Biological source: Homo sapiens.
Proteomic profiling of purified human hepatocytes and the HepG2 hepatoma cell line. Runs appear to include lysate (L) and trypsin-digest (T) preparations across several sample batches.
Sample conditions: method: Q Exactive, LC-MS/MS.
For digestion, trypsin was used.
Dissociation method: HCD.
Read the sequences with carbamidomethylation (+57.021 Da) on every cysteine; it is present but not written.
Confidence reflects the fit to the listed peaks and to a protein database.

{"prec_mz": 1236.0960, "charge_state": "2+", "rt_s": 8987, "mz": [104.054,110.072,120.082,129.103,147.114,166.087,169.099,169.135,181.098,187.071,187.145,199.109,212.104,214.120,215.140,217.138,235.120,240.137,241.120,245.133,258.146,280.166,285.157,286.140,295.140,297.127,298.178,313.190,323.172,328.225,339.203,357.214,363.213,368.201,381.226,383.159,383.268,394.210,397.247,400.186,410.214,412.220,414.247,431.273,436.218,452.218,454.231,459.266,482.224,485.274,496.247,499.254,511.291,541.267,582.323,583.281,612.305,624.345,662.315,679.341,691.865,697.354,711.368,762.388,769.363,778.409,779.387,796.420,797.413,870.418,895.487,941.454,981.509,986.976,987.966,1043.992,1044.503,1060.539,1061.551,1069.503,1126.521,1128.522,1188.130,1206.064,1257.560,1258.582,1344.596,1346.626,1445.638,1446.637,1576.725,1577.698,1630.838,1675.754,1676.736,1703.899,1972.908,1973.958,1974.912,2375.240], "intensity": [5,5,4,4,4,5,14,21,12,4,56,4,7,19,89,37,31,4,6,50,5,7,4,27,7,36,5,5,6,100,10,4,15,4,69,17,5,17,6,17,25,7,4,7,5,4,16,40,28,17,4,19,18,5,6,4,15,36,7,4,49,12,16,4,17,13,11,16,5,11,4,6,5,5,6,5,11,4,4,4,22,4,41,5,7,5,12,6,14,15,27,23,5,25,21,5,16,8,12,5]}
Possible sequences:
* VN[Deamidated]AVNPTVVMTSMGQATWSDPHK | 80%
* VNAVN[Deamidated]PTVVMTSMGQATWSDPHK | 20%
Source protein: L-xylulose reductase (DCXR, Q7Z4W1); Residues: 174-196; Precursor neutral mass: 2470.177 Da
Matched peaks under the best match:
147.114,y1
381.226,y3
496.247,y4
583.281,y5
769.363,y6
870.418,y7
941.454,y8
1069.503,y9
1126.521,y10
1257.560,y11
1344.596,y12
1445.638,y13
1675.754,y15
1972.908,y18
986.976,y18(2+)
1043.992,y19(2+)
286.140,b3
499.254,b5
697.354,b7
796.420,b8
895.487,b9
129.103,y1-18
363.213,y3-18
482.224,b5-17
679.341,b7-18
778.409,b8-18
779.387,b8-17
258.146,a3
280.166,internal-PTV-18
285.157,internal-AVN
298.178,internal-PTV
397.247,internal-PTVV
400.186,internal-N[Deamidated]AVN
412.220,internal-VNPT
104.054,imm(M)
110.072,imm(H)
1446.637,y13 13C